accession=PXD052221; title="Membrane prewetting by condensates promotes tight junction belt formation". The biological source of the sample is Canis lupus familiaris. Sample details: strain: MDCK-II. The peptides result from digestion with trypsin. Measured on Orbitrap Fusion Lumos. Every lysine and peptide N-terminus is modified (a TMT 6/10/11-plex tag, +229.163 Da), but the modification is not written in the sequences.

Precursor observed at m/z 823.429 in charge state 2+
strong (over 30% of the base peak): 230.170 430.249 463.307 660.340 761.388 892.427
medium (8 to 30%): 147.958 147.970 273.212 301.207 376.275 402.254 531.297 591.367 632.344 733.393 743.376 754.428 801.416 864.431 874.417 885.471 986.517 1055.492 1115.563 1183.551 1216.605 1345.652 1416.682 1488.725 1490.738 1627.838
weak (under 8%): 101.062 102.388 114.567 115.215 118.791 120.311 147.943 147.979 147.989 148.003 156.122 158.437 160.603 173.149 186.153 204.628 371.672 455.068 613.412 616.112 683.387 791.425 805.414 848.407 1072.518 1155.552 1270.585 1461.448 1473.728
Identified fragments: 376.275: y1 +K | 463.307: y2 +S | 591.367: y3 +Q | 754.428: y4 +Y | 885.471: y5 +M | 986.517: y6 +T | 1115.563: y7 +E | 1216.605: y8 +T | 1345.652: y9 +E | 301.207: b1 +A | 430.249: b2 +E | 531.297: b3 +T | 660.340: b4 +E | 761.388: b5 +T | 892.427: b6 +M | 1055.492: b7 +Y | 1183.551: b8 +Q | 1270.585: b9 +S | 743.376: b5-18 | 874.417: b6-18 | 273.212: a1 | 402.254: a2 | 632.344: a4 | 733.393: a5 | 864.431: a6 | 1155.552: a8 | 230.170: intact tag
Match: AETETMYQSK
Confidence: firm
Modified residues: only the fixed ones; Formula: C65[13C]8H118N14[15N]2O24S; Monoisotopic mass: 1644.8435 Da; Bond coverage: 9 of 9; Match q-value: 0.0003; Protein match: Keratin, type II cytoskeletal 7 (KRT86, A0A8I3PV96); Precursor neutral mass: 1644.843 Da; Residues whose order the peaks leave open: none